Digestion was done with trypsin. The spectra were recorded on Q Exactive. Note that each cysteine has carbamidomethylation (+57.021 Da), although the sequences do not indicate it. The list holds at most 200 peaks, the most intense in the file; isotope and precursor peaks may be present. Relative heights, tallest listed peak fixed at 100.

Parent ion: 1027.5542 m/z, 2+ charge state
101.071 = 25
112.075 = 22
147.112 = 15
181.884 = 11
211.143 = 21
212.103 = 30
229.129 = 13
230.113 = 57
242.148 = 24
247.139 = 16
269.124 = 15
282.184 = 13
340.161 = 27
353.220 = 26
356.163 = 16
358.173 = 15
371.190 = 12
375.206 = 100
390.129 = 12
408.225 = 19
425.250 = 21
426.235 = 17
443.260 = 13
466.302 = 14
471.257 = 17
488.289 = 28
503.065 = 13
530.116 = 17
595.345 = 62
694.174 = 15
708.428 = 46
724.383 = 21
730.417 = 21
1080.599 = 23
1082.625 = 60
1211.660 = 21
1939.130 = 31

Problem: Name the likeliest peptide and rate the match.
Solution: AGTQLMLQEPLAALELPMK (99%)

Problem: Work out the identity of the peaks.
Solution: 147.11 (y1 +K), 375.21 (y3 +PM), 488.29 (y4 +L), 730.42 (y6 +LE), 1082.63 (y10), 1211.66 (y11 +E), 230.11 (b3 +AGT), 358.17 (b4 +Q), 471.26 (b5 +L), 212.10 (b3-H2O), 340.16 (b4-H2O), 101.07 (a2), 443.26 (a5), 211.14 (internal PL), 242.15 (internal QL), 353.22 (internal PLAA), 371.19 (internal LQE), 466.30 (internal PLAAL), 595.35 (internal PLAALE)